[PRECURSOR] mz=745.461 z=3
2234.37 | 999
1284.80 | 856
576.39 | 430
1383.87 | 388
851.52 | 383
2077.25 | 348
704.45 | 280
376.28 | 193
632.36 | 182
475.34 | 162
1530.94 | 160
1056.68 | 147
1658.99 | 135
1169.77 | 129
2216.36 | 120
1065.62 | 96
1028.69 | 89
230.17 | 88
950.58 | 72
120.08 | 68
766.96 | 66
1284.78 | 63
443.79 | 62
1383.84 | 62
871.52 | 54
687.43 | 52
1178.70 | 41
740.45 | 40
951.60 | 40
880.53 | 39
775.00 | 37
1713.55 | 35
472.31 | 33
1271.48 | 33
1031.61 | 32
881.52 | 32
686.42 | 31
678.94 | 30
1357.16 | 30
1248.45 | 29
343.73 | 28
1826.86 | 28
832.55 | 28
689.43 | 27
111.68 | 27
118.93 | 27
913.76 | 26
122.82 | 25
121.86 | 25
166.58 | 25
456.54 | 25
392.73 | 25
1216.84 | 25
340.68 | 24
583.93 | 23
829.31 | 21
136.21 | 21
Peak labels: 120.08 is Imm-F, 230.17 is tag ion, 376.28 is y1, 443.79 is b4^2+, 472.31 is b5^2+, 475.34 is y2, 576.39 is y3, 687.43 is y4-NH3, 704.45 is y4, 851.52 is y5, 871.52 is b12-H2O^2+, 880.53 is b12^2+, 950.58 is y6, 1028.69 is a6, 1056.68 is b6, 1065.62 is y7, 1169.77 is b7, 1178.70 is y8, 1284.80 is b8, 1383.87 is b9, 1530.94 is b10, 1658.99 is b11, 2234.37 is prec
Proposed peptides: {"[TMT6plex]-VK[TMT6plex]AEGILDVFQTVK[TMT6plex]": 0.99}
Modifications: a TMT 6/10/11-plex tag on the N-terminus, a TMT 6/10/11-plex tag on K2 and a TMT 6/10/11-plex tag on K14 | Chemical formula: C95[13C]12H179N20[15N]3O27 | Calculated monoisotopic mass: 2233.3654 Da | Bond coverage: 10 of 13 | Protein's organism: Mus musculus | Precursor neutral mass: 2233.361 Da | Residues whose order the peaks leave open: V1-E4

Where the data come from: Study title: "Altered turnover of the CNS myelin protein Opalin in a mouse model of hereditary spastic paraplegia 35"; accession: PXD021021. The sample was sourced from Mus musculus. The sample: material: brain myelin; mixed conditions: wild type and FA2H knockout at 6, 13 and 17 months. Proteins were proteolysed with trypsin. Spectrometer: LTQ Orbitrap Velos. Note that fragments of known charge are reported as if singly charged.